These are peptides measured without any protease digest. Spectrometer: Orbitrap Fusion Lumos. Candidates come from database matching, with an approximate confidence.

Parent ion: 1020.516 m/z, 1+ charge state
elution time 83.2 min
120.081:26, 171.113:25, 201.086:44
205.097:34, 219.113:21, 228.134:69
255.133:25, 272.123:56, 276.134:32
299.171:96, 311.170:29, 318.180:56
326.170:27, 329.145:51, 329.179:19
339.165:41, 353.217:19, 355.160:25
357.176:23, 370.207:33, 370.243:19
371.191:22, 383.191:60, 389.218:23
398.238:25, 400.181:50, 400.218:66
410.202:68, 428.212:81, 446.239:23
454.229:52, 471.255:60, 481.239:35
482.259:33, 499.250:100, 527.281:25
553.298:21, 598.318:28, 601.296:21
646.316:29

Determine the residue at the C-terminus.
Tryptophan, written W.

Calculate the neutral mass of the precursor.
1019.509 Da, from (m/z − 1.00728) × 1.

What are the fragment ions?
- y(1)+ +W, 205.097
- y(2)+ +A, 276.134
- b(2)+ +AE, 201.086
- b(3)+ +A, 272.123
- b(4)+ +G, 329.145
- b(5)+ +V, 428.212
- b(6)+ +A, 499.250
- b(7)+ +V, 598.318
- b(5)-H2O+, 410.202
- b(6)-H2O+, 481.239
- a(5)+, 400.218
- a(6)+, 471.255
- int. AGV, 228.134
- int. AGVA, 299.171
- int. AVF, 318.180
- int. EAGV, 357.176
- int. AVFA, 389.218
- imm F, 120.081

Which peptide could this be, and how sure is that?
AEAGVAVFAW (confidence 0.99)